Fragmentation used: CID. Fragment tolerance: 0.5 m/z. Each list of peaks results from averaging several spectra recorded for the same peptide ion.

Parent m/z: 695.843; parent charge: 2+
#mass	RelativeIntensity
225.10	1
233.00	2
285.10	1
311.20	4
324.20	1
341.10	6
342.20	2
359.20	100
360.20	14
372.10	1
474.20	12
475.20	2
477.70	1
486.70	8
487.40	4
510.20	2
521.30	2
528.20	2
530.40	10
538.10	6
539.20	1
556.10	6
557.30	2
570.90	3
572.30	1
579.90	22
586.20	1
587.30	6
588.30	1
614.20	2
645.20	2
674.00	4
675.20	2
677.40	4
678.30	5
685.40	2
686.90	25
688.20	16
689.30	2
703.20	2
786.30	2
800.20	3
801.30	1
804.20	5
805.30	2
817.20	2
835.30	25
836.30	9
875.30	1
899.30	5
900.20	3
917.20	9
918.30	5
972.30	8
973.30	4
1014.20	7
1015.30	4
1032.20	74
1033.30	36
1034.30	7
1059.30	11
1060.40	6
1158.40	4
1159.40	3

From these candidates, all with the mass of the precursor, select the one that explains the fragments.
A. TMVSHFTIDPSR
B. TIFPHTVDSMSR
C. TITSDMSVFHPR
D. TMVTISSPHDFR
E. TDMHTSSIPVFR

Result: A, TMVSHFTIDPSR.

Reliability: 0.99
Assignments: 359.20 is y3, 1032.20 is b9, 1033.30 is b9+i, 686.90 is parent-H2O^2, 835.30 is y7, 579.90 is y10^2, 688.20 is y6, 360.20 is y3+i, 474.20 is y4, 1059.30 is y9, 530.40 is y9^2, 836.30 is y7+i, 917.20 is b8, 972.30 is y8, 486.70 is y8^2, 1014.20 is b9-H2O, 556.10 is b5, 587.30 is y5, 538.10 is b5-H2O, 1060.40 is y9+i, 341.10 is y3-H2O, 899.30 is b8-H2O, 804.20 is b7, 918.30 is b8+i, 1158.40 is y10, 973.30 is y8+i, 1015.30 is b9-H2O+i, 900.20 is b8-H2O+i, 1159.40 is y10+i, 233.00 is b2, 475.20 is y4+i, 689.30 is y6+i, 528.20 is a5, 805.30 is b7+i, 703.20 is b6, 539.20 is b5-H2O+i, 588.30 is y5+i